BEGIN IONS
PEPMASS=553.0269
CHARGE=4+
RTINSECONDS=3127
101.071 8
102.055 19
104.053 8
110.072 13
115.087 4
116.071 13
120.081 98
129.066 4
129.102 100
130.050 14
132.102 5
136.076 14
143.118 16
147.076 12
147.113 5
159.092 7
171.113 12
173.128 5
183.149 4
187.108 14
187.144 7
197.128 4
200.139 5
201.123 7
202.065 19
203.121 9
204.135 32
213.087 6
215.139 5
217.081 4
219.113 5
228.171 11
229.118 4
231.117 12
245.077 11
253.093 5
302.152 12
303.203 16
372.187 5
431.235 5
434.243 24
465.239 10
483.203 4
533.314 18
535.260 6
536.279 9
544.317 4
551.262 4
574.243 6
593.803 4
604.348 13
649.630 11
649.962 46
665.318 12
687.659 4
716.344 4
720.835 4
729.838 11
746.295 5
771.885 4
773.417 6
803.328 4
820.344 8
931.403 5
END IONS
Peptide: KAGDSDGDGKIGIDEFAVMVKG (confidence 99%)
Monoisotopic mass: 2208.0732 Da
Mass error: +2.4 ppm
Matched intensity: 40%
Backbone bonds with an ion: 13 of 21
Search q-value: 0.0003
Neutral mass: 2208.078 Da
Residues whose order the peaks leave open: K1-A2, G3-D4, S5-D6, G7-D8, G9-K10, I11-G12, I13-D14, K21-G22
Fragment annotation:
102.055	immonium E
104.053	immonium M
120.081	b3-H2O²⁺
187.108	y2-NH3
200.139	b2
204.135	y2
302.152	int AVM
303.203	y3
372.187	b4
434.243	y4
533.314	y5
551.262	b12²⁺
574.243	b6
604.348	y6
665.318	b14²⁺
720.835	b15-H2O²⁺
729.838	b15²⁺
746.295	b8
931.403	b10

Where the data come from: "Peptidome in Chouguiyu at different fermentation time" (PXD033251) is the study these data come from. Sample origin: Siniperca chuatsi. Sample details: material: fermented fish (Chouguiyu); treatment: spontaneous fermentation; time: 8 days fermentation; extract: peptide extract (0.01 M HCl, ethanol deproteinised). Was there a digestion step? No, the peptides were measured without protease treatment. Instrument used: Q Exactive HF. Fragmentation used: HCD.